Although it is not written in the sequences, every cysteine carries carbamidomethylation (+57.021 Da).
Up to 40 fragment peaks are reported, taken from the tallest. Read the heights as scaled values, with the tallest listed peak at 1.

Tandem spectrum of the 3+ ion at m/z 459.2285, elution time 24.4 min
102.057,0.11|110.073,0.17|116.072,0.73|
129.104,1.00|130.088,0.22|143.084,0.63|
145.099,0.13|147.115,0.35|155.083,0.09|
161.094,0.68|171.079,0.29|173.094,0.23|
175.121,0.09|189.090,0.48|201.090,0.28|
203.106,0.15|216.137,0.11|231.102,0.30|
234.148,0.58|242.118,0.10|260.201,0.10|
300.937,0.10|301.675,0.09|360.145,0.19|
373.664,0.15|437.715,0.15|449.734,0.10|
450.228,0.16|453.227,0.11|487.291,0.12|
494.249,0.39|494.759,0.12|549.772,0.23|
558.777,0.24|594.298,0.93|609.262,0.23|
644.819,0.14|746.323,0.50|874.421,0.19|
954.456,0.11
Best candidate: STAEIKHDMESK
P(correct): 99%
Modifications: none
Elemental formula: C56H94N16O22S
Calculated mass: 1374.6449 Da
Precursor error: +13.6 ppm
Backbone bonds with an ion: 8 of 11
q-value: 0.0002
Observed mass: 1374.664 Da
Assignments: y(1)-H2O+ at 129.104, y(10)++ at 594.298, a(2)+ at 161.094, y(2)+ at 234.148, y(6)+ at 746.323, b(2)+ at 189.090, y(1)+ at 147.115, b(2)-H2O+ at 171.079, int AE at 201.090, y(9)++ at 558.777, y(5)+ at 609.262, y(9)-H2O++ at 549.772, y(3)-H2O++ at 173.094, y(1)-NH3+ at 130.088, y(7)+ at 874.421, imm(H) at 110.073, y(6)++ at 373.664, y(7)++ at 437.715, y(11)++ at 644.819, prec-H2O+++ at 453.227, imm(E) at 102.057, y(2)-H2O+ at 216.137, b(3)-H2O+ at 242.118

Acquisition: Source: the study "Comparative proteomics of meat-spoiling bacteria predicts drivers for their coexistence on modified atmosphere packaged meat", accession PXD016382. Experimental condition: material: bacterial cells; medium: meat simulation medium; time: exponential growth phase. Digestion protease: trypsin. Acquisition: HCD on Q Exactive HF-X.